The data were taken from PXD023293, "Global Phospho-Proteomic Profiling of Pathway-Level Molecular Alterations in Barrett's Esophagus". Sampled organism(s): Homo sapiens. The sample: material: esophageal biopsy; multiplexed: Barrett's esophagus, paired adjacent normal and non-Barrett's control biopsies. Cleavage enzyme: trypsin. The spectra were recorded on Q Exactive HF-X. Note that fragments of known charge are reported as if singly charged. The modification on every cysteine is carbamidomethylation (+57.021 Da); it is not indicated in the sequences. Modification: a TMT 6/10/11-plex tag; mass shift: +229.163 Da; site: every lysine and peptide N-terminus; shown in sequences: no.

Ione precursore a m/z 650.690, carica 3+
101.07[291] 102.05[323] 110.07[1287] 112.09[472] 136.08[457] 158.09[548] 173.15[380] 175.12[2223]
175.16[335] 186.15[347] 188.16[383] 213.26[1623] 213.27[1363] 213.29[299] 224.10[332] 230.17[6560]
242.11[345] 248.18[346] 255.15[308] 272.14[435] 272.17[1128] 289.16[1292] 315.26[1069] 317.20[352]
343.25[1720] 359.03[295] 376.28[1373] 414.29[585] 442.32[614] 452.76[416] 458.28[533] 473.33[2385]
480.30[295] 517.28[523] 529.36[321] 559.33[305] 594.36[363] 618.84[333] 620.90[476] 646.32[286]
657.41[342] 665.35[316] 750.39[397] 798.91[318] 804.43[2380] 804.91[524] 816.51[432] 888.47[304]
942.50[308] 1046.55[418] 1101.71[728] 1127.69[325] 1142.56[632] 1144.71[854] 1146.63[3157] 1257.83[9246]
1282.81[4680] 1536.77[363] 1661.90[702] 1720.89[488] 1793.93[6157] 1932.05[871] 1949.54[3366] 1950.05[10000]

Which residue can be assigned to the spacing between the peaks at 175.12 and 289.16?
It works out to 114.04, which fits asparagine (N) (residue mass 114.04).

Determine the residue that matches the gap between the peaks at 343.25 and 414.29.
The gap amounts to 71.04; the matching residue is alanine (A) at residue mass 71.04.

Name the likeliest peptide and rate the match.
1) LASTSDIEEKENR, probability 99%

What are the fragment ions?
175.12 y(1), 289.16 y(2), 452.76 y(5)^2, 517.28 y(6)^2, 1146.63 y(7), 1536.77 y(11), 343.25 b(1), 414.29 b(2), 804.43 b(6), 1046.55 b(8), 1661.90 b(11), 888.47 b(12)^2, 158.09 y(1)-NH3, 272.14 y(2)-NH3, 315.26 a(1), 473.33 a(3), 1950.05 p, 102.05 immonium E, 112.09 immonium R-NH3, 230.17 intact tag